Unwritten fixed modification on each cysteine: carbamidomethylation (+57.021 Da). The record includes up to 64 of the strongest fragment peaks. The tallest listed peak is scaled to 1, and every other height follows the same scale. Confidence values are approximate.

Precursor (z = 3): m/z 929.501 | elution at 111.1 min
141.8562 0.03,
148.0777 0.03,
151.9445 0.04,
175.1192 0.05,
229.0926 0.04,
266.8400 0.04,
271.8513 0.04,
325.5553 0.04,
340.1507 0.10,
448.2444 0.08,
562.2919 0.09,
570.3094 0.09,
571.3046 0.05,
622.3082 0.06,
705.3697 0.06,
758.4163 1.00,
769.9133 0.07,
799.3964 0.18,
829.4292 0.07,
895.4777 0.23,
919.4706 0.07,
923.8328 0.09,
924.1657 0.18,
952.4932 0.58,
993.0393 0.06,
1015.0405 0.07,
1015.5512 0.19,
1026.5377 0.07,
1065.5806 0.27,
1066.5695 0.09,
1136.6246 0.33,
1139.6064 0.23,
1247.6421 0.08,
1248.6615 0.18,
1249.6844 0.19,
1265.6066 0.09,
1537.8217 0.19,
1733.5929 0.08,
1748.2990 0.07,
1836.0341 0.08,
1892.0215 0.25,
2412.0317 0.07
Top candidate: IGEIRDDILNVNGGAIALGHPVGATGTR (prob. 90%)
Mods: none | Theoretical neutral mass: 2785.4835 Da | Intensity explained: 73% | Cleavages seen: 11 of 27 | Residues whose order the peaks leave open: I1-D7, I8-N10, V11-G13, G14-A15, P21-V22, G23-T27
Fragment assignments:
141.8562 0.03 "unassigned",
148.0777 0.03 "unassigned",
151.9445 0.04 "unassigned",
175.1192 0.05 "y1",
229.0926 0.04 "int(NGG)",
266.8400 0.04 "unassigned",
271.8513 0.04 "unassigned",
325.5553 0.04 "unassigned",
340.1507 0.10 "unassigned",
448.2444 0.08 "y9^2",
562.2919 0.09 "y6",
570.3094 0.09 "b10^2",
571.3046 0.05 "unassigned",
622.3082 0.06 "unassigned",
705.3697 0.06 "b13^2",
758.4163 1.00 "y8",
769.9133 0.07 "unassigned",
799.3964 0.18 "b7",
829.4292 0.07 "unassigned",
895.4777 0.23 "y9",
919.4706 0.07 "unassigned",
923.8328 0.09 "prec-NH3^3",
924.1657 0.18 "prec-NH3^3 M+1",
952.4932 0.58 "y10",
993.0393 0.06 "unassigned",
1015.0405 0.07 "b20^2",
1015.5512 0.19 "unassigned",
1026.5377 0.07 "unassigned",
1065.5806 0.27 "y11",
1066.5695 0.09 "unassigned",
1136.6246 0.33 "y12",
1139.6064 0.23 "b10",
1247.6421 0.08 "b26-NH3^2",
1248.6615 0.18 "unassigned",
1249.6844 0.19 "y13",
1265.6066 0.09 "unassigned",
1537.8217 0.19 "b15",
1733.5929 0.08 "unassigned",
1748.2990 0.07 "unassigned",
1836.0341 0.08 "unassigned",
1892.0215 0.25 "b19",
2412.0317 0.07 "unassigned"

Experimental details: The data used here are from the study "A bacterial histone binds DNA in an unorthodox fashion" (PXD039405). The sample: organism: Bdellovibrio bacteriovorus; material: cells; extract: whole cell extract; method: Q Exactive, HCD, 120 min gradient. Enzymatic digestion was performed using trypsin. Peptide fragmentation: HCD.